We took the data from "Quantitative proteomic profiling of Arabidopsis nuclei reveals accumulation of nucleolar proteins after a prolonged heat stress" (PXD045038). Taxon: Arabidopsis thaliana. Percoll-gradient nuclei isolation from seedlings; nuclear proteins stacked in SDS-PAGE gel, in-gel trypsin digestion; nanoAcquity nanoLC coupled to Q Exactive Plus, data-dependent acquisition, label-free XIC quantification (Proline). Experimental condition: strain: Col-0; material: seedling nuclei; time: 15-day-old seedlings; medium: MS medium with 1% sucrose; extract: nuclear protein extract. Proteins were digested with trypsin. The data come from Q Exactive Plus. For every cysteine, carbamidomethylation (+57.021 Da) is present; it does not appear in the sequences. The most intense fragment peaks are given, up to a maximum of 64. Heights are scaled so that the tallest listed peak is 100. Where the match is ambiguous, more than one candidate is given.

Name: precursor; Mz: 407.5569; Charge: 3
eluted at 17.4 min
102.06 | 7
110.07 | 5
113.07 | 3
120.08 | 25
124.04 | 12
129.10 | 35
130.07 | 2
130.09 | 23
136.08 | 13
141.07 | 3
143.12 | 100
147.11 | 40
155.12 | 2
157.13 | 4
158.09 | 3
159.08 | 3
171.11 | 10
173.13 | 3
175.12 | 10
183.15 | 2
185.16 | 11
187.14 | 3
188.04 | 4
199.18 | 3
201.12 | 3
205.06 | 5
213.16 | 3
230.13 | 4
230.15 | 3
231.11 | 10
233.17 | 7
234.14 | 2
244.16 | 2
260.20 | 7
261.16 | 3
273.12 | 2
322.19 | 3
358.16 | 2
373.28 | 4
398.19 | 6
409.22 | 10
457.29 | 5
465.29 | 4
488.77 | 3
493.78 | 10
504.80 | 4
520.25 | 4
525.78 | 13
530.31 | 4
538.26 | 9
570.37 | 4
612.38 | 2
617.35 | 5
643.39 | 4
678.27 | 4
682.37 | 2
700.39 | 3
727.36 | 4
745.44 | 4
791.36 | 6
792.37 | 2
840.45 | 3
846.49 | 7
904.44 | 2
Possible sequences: {"GIGM(ox)TKEDLIK": "confident"}
PTMs: oxidation on M4
Chemical formula: C52H93N13O18S
Calculated monoisotopic mass: 1219.6482 Da
Error: +0.5 ppm
Backbone bonds with an ion: 7 of 10
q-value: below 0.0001
Residues the ladder does not order: G1-I2, G3-M4, E7-D8
Explained peaks: 143.12: a2; 147.11: y1; 129.10: y1-H2O; 130.09: y1-NH3; 525.78: y9²⁺; 171.11: b2; 493.78: y9-CH4SO²⁺; 846.49: y7; 260.20: y2; 102.06: imm E; 617.35: y5; 205.06: int. GM(ox); 373.28: y3; 745.44: y6; 187.14: y3²⁺; 230.15: int. TK; 358.16: int. EDL